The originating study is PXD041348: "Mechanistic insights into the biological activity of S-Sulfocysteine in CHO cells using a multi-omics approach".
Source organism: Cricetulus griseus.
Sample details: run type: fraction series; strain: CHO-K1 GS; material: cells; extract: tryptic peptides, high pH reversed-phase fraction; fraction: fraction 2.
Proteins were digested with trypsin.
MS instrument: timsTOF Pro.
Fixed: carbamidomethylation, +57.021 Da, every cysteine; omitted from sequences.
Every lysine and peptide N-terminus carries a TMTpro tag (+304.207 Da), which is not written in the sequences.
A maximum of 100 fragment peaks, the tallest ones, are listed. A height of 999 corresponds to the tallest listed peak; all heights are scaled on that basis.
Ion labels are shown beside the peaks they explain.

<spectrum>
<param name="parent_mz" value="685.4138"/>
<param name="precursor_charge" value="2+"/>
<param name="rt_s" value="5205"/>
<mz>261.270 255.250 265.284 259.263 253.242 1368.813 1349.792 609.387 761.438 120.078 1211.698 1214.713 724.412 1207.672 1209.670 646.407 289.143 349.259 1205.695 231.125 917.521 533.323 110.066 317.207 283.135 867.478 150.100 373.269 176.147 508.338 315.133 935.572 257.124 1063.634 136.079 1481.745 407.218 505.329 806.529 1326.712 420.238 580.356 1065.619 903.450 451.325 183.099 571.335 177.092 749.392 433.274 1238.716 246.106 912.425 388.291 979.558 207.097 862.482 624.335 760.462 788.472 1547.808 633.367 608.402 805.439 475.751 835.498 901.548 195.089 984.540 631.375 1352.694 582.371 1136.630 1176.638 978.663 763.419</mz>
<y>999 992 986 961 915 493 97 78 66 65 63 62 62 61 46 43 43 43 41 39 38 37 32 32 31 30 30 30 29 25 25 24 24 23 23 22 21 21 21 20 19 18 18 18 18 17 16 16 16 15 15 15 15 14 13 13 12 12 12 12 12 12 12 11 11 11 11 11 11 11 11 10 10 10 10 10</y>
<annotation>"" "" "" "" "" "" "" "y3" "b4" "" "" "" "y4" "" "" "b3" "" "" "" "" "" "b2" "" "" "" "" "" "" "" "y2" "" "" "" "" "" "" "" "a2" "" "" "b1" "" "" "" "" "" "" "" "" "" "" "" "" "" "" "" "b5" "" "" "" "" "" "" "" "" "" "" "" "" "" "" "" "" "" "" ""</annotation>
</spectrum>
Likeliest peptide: DIIDTGK (confidence 80%) or other (confidence 20%)